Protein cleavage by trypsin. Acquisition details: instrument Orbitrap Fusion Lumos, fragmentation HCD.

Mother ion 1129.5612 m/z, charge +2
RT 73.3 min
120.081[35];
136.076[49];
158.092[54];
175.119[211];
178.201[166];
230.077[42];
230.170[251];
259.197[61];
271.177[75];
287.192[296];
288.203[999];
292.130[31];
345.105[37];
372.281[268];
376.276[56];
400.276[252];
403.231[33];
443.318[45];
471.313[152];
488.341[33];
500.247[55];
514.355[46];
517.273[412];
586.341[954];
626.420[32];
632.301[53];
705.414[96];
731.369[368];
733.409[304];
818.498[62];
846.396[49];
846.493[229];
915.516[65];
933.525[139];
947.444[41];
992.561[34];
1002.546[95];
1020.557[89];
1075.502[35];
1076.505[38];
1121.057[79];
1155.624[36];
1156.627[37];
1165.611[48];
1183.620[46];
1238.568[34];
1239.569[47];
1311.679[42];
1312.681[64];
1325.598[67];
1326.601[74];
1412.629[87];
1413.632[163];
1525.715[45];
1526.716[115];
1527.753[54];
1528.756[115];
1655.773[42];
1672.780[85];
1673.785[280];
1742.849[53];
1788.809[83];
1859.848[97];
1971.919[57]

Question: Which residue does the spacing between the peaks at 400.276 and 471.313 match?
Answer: A difference of 71.037 is observed; it matches alanine (A), residue mass 71.037.

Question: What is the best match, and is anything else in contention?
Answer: (+229.16)-GIADFLSSYQTDVDNDLR
ID confidence: secure, 99%

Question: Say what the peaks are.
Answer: 120.081 imm(F), 136.076 imm(Y), 158.092 y1-NH3, 175.119 y1, 230.077 internal DN, 230.170 cleaved tag, 259.197 a1, 271.177 y2-NH3, 287.192 b1, 288.203 y2, 292.130 internal YQ, 345.105 internal DND, 372.281 a2, 400.276 b2, 403.231 y3, 443.318 a3, 471.313 b3, 500.247 y4-NH3, 517.273 y4, 586.341 b4, 632.301 y5, 705.414 a5, 731.369 y6, 733.409 b5, 818.498 a6, 846.396 y7, 846.493 b6, 915.516 b7-H2O, 933.525 b7, 947.444 y8, 992.561 a8, 1002.546 b8-H2O, 1020.557 b8, 1075.502 y9, 1076.505 y9+i, 1121.057 p-NH3(2+), 1155.624 a9, 1156.627 a9+i, 1165.611 b9-H2O, 1183.620 b9, 1238.568 y10, 1239.569 y10+i, 1311.679 b10, 1312.681 b10+i, 1325.598 y11, 1326.601 y11+i, 1412.629 y12, 1525.715 y13, 1527.753 b12, 1672.780 y14, 1971.919 y17

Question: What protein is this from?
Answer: Fibrinogen gamma chain (Fgg, Q8VCM7), residues 49 to 66.

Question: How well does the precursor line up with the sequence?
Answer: Expected m/z 1129.5605; deviation +0.6 ppm.

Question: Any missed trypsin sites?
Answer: None were missed.

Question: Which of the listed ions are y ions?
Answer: y1, y2, y3, y4, y5, y6, y7, y8, y9, y10, y11, y12, y13, y14 and y17.